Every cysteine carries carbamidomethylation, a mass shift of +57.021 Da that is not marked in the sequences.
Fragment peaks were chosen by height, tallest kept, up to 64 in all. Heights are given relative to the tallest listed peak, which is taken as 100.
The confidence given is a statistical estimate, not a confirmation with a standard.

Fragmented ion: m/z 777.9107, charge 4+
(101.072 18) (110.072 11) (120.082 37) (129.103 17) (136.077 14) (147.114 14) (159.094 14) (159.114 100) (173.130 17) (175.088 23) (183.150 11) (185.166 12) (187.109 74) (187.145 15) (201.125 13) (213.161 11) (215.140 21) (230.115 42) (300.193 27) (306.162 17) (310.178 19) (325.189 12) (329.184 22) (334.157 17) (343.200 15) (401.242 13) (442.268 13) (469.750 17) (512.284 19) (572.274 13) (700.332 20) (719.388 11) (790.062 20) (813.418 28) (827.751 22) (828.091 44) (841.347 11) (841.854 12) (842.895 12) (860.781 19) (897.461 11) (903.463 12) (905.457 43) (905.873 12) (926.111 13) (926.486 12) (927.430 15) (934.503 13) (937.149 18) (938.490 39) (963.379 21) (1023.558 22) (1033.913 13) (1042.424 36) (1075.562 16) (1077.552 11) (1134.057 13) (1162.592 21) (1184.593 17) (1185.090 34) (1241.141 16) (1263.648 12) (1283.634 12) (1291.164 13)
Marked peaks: 147.114 = y1; 719.388 = y6; 905.457 = y8; 1075.562 = y10; 1162.592 = y11; 1263.648 = y12; 1134.057 = y20^2; 1184.593 = y21^2; 790.062 = y21^3; 1241.141 = y22^2; 827.751 = y22^3; 860.781 = y23^3; 903.463 = y24^3; 937.149 = y25^3; 187.109 = b2; 300.193 = b3; 401.242 = b4; 129.103 = y1-H2O; 159.114 = a2; 325.189 = int(LTQ-H2O); 329.184 = int(TQV); 343.200 = int(LTQ); 442.268 = int(VLTQ); 101.072 = immonium Q; 136.077 = immonium Y; 828.091 = y22^3+i; 1185.090 = y21^2+i
Top hit: SVLTQVLTNQQNYKDLTSGLGENACVKK
Est. probability: 0.90
Species: Homo sapiens
Measured neutral mass: 3107.614 Da
Residues whose order the peaks leave open: S1-V2, N9-L16, G19-L20, G21-E22, N23-K27

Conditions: Species: Homo sapiens. Conditions of this sample: extract: whole proteome; method: triplex SILAC (light/medium/heavy), basic reversed-phase fractionation, Q Exactive; silac mix: light DMSO, medium lenalidomide 1 uM, heavy lenalidomide 10 uM; fraction: 22. Protease for the digest: trypsin. Fragmentation type: HCD.